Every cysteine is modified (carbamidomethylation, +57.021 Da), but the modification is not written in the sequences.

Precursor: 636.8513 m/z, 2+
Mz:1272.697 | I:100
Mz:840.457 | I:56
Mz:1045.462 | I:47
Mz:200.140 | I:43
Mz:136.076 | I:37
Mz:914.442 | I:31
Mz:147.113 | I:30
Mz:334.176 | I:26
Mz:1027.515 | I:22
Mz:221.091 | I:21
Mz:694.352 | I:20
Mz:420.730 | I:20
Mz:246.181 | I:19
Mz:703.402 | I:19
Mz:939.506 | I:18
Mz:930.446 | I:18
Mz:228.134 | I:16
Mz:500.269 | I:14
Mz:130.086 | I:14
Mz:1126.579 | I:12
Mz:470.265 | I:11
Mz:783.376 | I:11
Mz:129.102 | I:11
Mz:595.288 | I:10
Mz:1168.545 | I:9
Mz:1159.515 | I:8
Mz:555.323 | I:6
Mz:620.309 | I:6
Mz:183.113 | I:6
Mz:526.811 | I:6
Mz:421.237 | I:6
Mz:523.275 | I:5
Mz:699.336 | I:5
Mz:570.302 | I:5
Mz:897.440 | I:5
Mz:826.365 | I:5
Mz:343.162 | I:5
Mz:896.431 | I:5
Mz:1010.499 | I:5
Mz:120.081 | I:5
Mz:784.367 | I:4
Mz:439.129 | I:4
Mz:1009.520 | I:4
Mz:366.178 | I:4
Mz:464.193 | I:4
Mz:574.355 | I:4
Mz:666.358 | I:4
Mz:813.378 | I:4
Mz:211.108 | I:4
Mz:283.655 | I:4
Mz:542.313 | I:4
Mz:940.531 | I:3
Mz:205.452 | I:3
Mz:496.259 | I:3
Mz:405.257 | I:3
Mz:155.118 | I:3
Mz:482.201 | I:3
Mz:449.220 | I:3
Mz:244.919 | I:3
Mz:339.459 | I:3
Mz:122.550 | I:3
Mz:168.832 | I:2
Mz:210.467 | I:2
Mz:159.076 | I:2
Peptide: YGIVHENTLVK
Confidence: 0.50
Close rivals: YGLVHENTLVK 0.50
I/L variants: identical fragment masses.
Observed mass: 1271.688 Da
Ion assignments for the first candidate: y1-H2O (129.102), y1-NH3 (130.086), imm(Y) (136.076), y1 (147.113), b2 (221.091), y2 (246.181), b3 (334.176), VHE internal (366.178), y7^2+ (420.730), y8^2+ (470.265), HENT internal (482.201), y9^2+ (526.811), y10^2+ (555.323), b5 (570.302), y5 (574.355), b6 (699.336), y6 (703.402), b7 (813.378), y7 (840.457), b8-H2O (896.431), b8-H2O isotope (897.440), b8 (914.442), b9-H2O (1009.520), b9-NH3 (1010.499), b9 (1027.515), b10 (1126.579), parent (1272.697)

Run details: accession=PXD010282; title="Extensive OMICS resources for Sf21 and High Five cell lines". Species listed for the study: Spodoptera frugiperda and Trichoplusia ni. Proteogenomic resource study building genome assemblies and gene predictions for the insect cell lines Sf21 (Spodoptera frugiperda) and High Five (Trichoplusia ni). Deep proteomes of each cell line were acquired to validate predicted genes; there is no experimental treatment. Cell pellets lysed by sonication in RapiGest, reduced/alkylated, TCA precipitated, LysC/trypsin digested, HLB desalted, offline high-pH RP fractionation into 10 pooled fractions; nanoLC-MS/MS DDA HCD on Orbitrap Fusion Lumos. Sample conditions: strain: High Five; material: cells; extract: tryptic peptides, high pH reversed-phase prefractionated; method: MaxQuant Andromeda peak list, HCD FTMS. The digesting enzyme was trypsin. Processing: isotope clusters collapsed and converted to charge 1; other peaks left as measured.